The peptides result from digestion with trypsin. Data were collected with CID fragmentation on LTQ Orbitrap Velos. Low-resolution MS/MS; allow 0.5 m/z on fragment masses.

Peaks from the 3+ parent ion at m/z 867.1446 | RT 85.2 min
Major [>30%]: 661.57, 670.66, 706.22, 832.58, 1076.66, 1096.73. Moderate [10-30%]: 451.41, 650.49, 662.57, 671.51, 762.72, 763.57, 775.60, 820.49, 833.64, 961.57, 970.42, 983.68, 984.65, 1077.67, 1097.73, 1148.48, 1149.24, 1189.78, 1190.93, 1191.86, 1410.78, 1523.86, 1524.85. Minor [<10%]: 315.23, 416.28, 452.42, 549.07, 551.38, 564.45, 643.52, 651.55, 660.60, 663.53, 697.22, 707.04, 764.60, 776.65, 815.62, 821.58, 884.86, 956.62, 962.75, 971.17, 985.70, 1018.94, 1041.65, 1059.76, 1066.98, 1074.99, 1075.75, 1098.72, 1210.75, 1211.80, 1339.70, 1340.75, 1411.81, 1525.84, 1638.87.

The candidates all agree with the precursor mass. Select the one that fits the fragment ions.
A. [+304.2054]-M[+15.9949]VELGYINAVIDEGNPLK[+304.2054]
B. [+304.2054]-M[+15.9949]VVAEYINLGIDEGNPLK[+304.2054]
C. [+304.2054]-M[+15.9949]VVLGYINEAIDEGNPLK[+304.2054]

Pick C, [+304.2054]-M[+15.9949]VVLGYINEAIDEGNPLK[+304.2054].

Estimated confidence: almost certain
Marked peaks:
y1 451.41
y2 564.45
y3 661.57
y4 775.60
y5 832.58
y6 961.57
y7 1076.66
y8 1189.78
b2 551.38
b3 650.49
b4 763.57
b6 983.68
b7 1096.73
b8 1210.75
b9 1339.70
b9^2 670.66
b10 1410.78
b10^2 706.22
b11 1523.86
b11^2 762.72
b12 1638.87
b15^2 970.42
y3-H2O 643.52
y5-NH3 815.62
b3 iso1 651.55
y3 iso1 662.57
b4 iso1 764.60
y4 iso1 776.65
y5 iso1 833.64
y6 iso1 962.75
b6 iso1 984.65
y7 iso1 1077.67
b7 iso1 1097.73
b8 iso1 1211.80
b9 iso1 1340.75
b10 iso1 1411.81
b11 iso1 1524.85